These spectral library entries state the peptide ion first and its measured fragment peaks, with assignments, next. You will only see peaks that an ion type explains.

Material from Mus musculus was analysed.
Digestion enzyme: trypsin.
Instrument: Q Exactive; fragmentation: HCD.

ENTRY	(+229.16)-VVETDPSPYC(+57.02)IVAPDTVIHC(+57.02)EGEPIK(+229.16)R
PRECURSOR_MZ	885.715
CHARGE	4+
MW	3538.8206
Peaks
110.072:11% <imm H>
133.043:15% <imm C(cam)>
136.076:11% <imm Y>
167.082:11% <PS-H2O internal>
175.119:12% <y1>
185.092:9% <PS internal>
213.087:16% <DP internal>
230.170:22% <whole tag>
233.129:58% <PY-CO internal>
246.127:22% <C(+57.02)I-CO internal>
261.123:34% <PY internal>
274.122:11% <C(+57.02)I internal>
296.124:17% <TDP-H2O internal>
301.244:10% <a1>
314.135:17% <TDP internal>
329.239:23% <b1>
413.204:11% <PDTV internal>
421.154:34% <PYC(+57.02) internal>
428.307:17% <b2>
557.350:20% <b3>
609.329:12% <y8 2+>
658.398:12% <b4>
677.859:29% <y9 2+>
734.400:16% <y10 2+>
742.514:23% <y4>
773.424:100% <b5>
834.460:17% <y12 2+>
834.961:20% <y12 2+ isotope>
928.578:13% <y6>
939.499:28% <b7-H2O>
940.500:47% <y14 2+>
957.510:79% <b7>
976.019:13% <y15 2+>
976.519:21% <y15 2+ isotope>
1354.710:13% <y9>
Confidence in the match: firm, 99%

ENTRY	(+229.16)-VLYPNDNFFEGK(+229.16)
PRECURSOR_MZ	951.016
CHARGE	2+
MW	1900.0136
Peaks
120.081:6% <imm F>
136.076:3% <imm Y>
212.103:3% <PN internal>
230.171:100% <whole tag>
301.244:37% <a1>
327.131:4% <PND internal>
329.239:73% <b1>
376.276:9% <y1>
414.328:8% <a2>
433.298:27% <y2>
441.173:2% <PNDN internal>
442.323:58% <b2>
544.331:2% <y3-H2O>
562.341:9% <y3>
577.392:13% <a3>
588.243:2% <PNDNF internal>
605.387:23% <b3>
709.409:9% <y4>
856.474:4% <y5>
931.512:4% <b6>
953.492:2% <y6-NH3>
970.520:9% <y6>
1279.614:2% <y9-NH3>
1296.643:6% <y9>
1297.647:8% <y9 isotope>
1459.697:2% <y10>
1460.698:2% <y10 isotope>
Confidence in the match: firm, 99%

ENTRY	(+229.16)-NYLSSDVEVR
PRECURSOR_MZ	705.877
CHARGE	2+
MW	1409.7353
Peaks
102.056:4% <imm E>
112.087:6% <imm R-NH3>
136.076:5% <imm Y>
157.108:4% <y1-H2O>
158.093:16% <y1-NH3>
175.119:54% <y1>
201.124:5% <LS internal>
229.119:8% <VE internal>
230.170:50% <whole tag>
257.161:14% <y2-NH3>
274.188:100% <y2>
316.218:10% <a1>
344.213:37% <b1>
479.282:17% <a2>
502.299:46% <y4>
507.277:27% <b2>
592.365:4% <a3>
620.361:24% <b3>
697.360:4% <precursor-NH3 2+>
791.390:6% <y7>
892.428:5% <b6-NH3>
904.471:6% <y8>
909.452:53% <b6>
1008.522:8% <b7>
1067.537:5% <y9>
1137.563:11% <b8>
Confidence in the match: firm, 99%